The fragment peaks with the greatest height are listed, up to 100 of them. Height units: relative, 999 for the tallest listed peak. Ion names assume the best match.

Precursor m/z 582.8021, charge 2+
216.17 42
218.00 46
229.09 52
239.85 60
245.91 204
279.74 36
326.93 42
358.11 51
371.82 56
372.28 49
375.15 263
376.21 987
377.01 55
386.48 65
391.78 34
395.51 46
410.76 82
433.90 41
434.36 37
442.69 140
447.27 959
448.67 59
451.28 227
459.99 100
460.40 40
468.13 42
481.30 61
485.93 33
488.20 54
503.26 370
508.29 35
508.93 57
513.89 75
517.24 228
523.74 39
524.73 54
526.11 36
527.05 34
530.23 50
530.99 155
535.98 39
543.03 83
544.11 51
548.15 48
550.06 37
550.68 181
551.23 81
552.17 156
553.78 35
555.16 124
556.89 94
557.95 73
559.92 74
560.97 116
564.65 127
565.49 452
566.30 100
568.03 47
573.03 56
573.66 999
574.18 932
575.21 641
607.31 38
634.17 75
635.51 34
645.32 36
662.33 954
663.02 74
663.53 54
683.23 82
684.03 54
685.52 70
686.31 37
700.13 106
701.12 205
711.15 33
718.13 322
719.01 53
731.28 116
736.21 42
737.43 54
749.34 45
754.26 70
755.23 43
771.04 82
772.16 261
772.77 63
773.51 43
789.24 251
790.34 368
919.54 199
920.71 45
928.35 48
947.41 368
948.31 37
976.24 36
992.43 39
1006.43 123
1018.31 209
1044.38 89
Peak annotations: y1 +K[+229.1629] at 376.21 | y2 +A at 447.27 | y4 +SQ at 662.33 | y5 +Q at 790.34 | y6 +E at 919.54 | y7²⁺ +N at 517.24 | b2 +MN at 245.91 | b3 +E at 375.15 | b4 +Q at 503.26 | b6 +SQ at 718.13 | b7 +A at 789.24 | y4-NH3 at 645.32 | b2-NH3 at 229.09 | b6-H2O at 700.13 | b6-NH3 at 701.12 | b7-NH3 at 772.16 | a2 at 218.00 | prec-H2O²⁺ at 573.66 | b6 iso1 at 719.01 | y6 iso1 at 920.71
Peptide call: MNEQSQAK[+229.1629] (99%)
Chemical formula: C44[13C]4H82N13[15N]O17S; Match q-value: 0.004; Observed mass: 1163.590 Da

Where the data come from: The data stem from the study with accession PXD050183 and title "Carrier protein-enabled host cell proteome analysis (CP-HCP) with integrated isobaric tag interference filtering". The sample material stems from Escherichia coli. Sample details: strain: DH5-alpha; material: cell lysate digest; medium: LB broth. The digest was prepared with trypsin. Spectra from Orbitrap Fusion, fragmentation method CID. Fragment tolerance: 0.5 m/z.